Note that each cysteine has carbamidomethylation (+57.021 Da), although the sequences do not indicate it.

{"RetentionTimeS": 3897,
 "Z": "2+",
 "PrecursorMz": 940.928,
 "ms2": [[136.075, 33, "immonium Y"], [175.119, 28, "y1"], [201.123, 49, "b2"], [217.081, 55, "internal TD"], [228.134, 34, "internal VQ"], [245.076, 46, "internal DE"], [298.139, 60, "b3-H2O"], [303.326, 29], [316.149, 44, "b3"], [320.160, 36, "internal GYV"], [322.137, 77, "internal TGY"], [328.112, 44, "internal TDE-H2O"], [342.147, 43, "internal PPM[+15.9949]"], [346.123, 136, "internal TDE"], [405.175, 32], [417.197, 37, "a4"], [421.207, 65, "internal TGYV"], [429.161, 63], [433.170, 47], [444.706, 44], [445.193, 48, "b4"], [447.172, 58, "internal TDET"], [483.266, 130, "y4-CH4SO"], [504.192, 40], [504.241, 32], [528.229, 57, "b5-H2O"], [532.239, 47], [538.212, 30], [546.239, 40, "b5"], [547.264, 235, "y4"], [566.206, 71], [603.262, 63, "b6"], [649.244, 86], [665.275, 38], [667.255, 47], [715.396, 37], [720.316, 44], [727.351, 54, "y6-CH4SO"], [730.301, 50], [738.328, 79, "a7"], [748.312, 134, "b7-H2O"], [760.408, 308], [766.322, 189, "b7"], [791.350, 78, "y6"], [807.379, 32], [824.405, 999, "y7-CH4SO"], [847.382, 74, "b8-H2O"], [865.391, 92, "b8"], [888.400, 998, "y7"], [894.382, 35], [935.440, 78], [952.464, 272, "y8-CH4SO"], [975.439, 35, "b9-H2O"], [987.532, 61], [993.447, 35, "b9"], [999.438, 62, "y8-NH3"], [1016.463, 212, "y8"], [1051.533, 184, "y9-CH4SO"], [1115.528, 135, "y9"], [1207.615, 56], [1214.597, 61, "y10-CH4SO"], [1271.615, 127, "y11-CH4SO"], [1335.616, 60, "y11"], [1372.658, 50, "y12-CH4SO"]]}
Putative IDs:
1) VTDETGYVQPPM[+15.9949]PQM[+15.9949]R: 99%
Formula: C79H125N21O28S2 | Monoisotopic mass: 1879.8444 Da | Intensity explained: 80% | Bond coverage: 11 of 15 | Neutral mass: 1879.841 Da | Order not fixed by the main ion series: V1-T2, P11-M12, P13-M15

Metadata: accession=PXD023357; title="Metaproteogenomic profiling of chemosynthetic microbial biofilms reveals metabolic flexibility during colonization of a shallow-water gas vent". The peptides result from digestion with trypsin.